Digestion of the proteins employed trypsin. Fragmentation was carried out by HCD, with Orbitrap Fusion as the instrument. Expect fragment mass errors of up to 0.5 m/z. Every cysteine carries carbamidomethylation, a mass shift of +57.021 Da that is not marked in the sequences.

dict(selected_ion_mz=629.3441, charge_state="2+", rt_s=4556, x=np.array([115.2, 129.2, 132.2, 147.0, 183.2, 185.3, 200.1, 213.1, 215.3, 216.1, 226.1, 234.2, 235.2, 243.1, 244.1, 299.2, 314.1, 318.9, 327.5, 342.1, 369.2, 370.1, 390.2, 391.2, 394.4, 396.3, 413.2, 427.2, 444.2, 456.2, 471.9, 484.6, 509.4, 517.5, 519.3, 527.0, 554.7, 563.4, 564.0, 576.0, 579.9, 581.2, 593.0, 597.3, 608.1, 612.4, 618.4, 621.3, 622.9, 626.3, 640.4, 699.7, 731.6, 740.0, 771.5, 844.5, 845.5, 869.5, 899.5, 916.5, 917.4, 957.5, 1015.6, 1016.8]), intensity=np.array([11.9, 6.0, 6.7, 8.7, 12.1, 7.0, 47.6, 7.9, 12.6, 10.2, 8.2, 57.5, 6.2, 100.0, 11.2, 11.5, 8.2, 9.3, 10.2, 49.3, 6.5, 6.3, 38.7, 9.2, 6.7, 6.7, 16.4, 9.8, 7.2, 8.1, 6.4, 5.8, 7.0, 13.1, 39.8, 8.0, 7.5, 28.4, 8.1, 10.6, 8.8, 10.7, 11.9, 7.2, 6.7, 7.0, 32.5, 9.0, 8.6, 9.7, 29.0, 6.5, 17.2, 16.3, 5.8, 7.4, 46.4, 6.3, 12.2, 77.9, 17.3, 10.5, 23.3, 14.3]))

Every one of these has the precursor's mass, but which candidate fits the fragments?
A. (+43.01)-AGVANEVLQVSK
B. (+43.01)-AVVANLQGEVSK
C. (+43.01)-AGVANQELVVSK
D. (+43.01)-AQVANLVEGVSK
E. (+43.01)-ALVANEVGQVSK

Candidate D.

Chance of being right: 0.85
Fragment assignments:
115.2,b1
129.2,y1-H2O
215.3,a2
226.1,b2-NH3
234.2,y2
243.1,b2
314.1,a3
342.1,b3
390.2,y4
391.2,y4 isotope
396.3,b4-NH3
413.2,b4
519.3,y5
612.4,a6
618.4,y6
640.4,b6
731.6,y7
845.5,y8
899.5,y9-NH3
916.5,y9
917.4,y9 isotope
1015.6,y10